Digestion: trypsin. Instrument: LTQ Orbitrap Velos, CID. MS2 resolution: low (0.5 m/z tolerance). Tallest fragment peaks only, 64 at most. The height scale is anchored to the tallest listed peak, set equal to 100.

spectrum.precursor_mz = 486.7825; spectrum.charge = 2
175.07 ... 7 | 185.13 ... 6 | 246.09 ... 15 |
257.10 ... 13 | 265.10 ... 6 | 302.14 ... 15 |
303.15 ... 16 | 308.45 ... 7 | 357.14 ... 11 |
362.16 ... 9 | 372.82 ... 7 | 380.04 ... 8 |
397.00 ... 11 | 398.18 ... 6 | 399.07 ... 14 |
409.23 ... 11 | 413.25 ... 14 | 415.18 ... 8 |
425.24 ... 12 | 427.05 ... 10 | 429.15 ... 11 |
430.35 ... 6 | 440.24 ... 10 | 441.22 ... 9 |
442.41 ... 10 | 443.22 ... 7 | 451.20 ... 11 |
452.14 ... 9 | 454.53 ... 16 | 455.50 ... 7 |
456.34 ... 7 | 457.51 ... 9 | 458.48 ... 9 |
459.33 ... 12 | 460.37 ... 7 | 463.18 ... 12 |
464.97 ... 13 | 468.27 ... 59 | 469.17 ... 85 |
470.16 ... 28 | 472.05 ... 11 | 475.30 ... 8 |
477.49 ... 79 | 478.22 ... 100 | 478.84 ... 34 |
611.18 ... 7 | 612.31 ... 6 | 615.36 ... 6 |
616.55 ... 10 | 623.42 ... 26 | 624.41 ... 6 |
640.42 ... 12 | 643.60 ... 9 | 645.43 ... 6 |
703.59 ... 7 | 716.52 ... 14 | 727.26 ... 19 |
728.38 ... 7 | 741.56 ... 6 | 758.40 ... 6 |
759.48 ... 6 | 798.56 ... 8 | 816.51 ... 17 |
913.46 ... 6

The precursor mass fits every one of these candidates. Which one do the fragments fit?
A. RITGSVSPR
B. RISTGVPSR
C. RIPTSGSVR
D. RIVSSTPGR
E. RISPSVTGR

Best fit: E
Per candidate, the matched b and y ions number 7 for A, 9 for B, 7 for C, 9 for D and 11 for E.

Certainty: 0.98
Fragment ions: 478.22 is p-H2O²⁺, 623.42 is b6-NH3, 816.51 is y8, 640.42 is b6, 357.14 is b3, 616.55 is y6, 703.59 is y7, 175.07 is y1, 741.56 is b7, 624.41 is b6-NH3 isotope